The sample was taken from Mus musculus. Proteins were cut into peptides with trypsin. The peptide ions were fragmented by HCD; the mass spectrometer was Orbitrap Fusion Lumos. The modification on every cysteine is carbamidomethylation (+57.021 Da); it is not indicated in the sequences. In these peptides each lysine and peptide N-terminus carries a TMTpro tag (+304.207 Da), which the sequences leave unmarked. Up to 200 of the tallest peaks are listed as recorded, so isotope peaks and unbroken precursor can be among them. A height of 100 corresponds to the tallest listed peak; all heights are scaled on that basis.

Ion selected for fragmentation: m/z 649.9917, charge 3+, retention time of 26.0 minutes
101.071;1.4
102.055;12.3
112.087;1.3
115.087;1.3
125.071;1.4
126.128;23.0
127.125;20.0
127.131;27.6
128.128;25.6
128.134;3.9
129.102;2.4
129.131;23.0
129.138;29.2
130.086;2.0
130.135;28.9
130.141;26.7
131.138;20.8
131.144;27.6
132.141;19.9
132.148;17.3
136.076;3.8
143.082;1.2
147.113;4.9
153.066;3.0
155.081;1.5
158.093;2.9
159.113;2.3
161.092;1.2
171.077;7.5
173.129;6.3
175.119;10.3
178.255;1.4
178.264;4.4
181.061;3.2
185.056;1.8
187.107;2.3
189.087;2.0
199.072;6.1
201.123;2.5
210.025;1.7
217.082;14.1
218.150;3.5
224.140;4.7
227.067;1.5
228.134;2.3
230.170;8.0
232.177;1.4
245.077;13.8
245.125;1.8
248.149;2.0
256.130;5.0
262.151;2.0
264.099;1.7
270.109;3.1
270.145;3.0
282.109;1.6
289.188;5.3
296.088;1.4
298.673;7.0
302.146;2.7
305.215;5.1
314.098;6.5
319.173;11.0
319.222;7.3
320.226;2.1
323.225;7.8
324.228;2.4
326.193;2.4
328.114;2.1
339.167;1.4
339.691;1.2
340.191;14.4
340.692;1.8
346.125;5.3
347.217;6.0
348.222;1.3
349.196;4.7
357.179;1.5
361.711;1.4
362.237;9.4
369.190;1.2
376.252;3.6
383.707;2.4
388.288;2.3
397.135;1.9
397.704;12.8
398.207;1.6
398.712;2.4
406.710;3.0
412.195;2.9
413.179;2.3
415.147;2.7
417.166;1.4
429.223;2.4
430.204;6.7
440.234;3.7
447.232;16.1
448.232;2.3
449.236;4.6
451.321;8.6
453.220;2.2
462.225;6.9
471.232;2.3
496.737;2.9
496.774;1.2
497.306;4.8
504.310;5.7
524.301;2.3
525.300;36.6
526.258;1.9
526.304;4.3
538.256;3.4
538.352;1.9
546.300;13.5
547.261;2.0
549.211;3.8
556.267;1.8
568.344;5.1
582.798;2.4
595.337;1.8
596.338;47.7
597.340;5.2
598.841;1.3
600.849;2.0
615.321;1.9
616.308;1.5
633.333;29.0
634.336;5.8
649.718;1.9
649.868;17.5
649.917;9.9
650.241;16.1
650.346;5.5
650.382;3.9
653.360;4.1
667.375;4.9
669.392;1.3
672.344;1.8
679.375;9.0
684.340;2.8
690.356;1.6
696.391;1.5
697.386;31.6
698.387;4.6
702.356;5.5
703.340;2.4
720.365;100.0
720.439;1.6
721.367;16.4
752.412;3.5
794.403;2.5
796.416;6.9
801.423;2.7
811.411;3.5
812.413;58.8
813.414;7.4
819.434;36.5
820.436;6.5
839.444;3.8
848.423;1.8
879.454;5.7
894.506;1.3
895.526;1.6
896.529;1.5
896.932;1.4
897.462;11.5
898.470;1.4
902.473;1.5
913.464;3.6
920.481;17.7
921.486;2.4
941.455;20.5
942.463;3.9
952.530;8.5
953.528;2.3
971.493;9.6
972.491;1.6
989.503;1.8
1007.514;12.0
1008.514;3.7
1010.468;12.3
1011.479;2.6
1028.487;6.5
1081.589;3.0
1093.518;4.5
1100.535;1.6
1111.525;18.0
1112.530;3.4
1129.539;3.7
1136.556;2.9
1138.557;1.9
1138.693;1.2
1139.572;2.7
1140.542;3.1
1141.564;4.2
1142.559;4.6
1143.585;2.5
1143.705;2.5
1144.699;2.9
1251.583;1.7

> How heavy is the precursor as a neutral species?
M = (m/z − 1.00728) × 3 = 1946.953 Da.

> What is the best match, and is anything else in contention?
GYATDESTVSSVQGSR
Conf.: 99%

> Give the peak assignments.
  175.12 y(1)
  262.15 y(2)
  319.17 y(3)
  447.23 y(4)
  546.30 y(5)
  633.33 y(6)
  720.37 y(7)
  819.43 y(8)
  920.48 y(9)
  1007.51 y(10)
  1136.56 y(11)
  1251.58 y(12)
  362.24 b(1)
  525.30 b(2)
  596.34 b(3)
  697.39 b(4)
  812.41 b(5)
  941.46 b(6)
  1028.49 b(7)
  1129.54 b(8)
  158.09 y(1)-NH3
  245.13 y(2)-NH3
  302.15 y(3)-NH3
  429.22 y(4)-H2O
  430.20 y(4)-NH3
  615.32 y(6)-H2O
  616.31 y(6)-NH3
  702.36 y(7)-H2O
  703.34 y(7)-NH3
  801.42 y(8)-H2O
  902.47 y(9)-H2O
  989.50 y(10)-H2O
  679.38 b(4)-H2O
  794.40 b(5)-H2O
  1010.47 b(7)-H2O
  1111.53 b(8)-H2O
  497.31 a(2)
  568.34 a(3)
  669.39 a(4)
  913.46 a(6)
  159.11 internal VS-CO
  161.09 internal ST-CO
  171.08 internal ST-H2O
  173.13 internal TV-CO
  187.11 internal VS
  189.09 internal ST
  199.07 internal TD-H2O
  201.12 internal TV
  217.08 internal TD
  227.07 internal DE-H2O
  228.13 internal VQ
  245.08 internal DE
  328.11 internal TDE-H2O
  346.13 internal TDE
  417.17 internal ATDE
  101.07 Q immonium
  102.06 E immonium
  112.09 R-NH3 immonium
  136.08 Y immonium
  305.22 cleaved tag
  126.13 reporter ion
  127.13 reporter ion
  127.13 reporter ion
  128.13 reporter ion
  128.13 reporter ion
  129.13 reporter ion
  129.14 reporter ion
  130.14 reporter ion
  130.14 reporter ion
  131.14 reporter ion
  131.14 reporter ion
  132.14 reporter ion
  132.15 reporter ion
  448.23 y(4) isotope
  526.30 b(2) isotope
  597.34 b(3) isotope
  634.34 y(6) isotope
  698.39 b(4) isotope
  721.37 y(7) isotope
  813.41 b(5) isotope
  820.44 y(8) isotope
  921.49 y(9) isotope
  942.46 b(6) isotope
  1008.51 y(10) isotope
  1011.48 b(7)-H2O isotope
  1112.53 b(8)-H2O isotope

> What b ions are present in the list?
b1, b2, b3, b4, b5, b6, b7 and b8.

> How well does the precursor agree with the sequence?
The theoretical m/z is 649.9908, which gives an error of +1.4 ppm.

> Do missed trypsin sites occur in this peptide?
There are none.

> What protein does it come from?
RNA-binding protein FXR1 (Fxr1, Q61584), residues 395 to 410.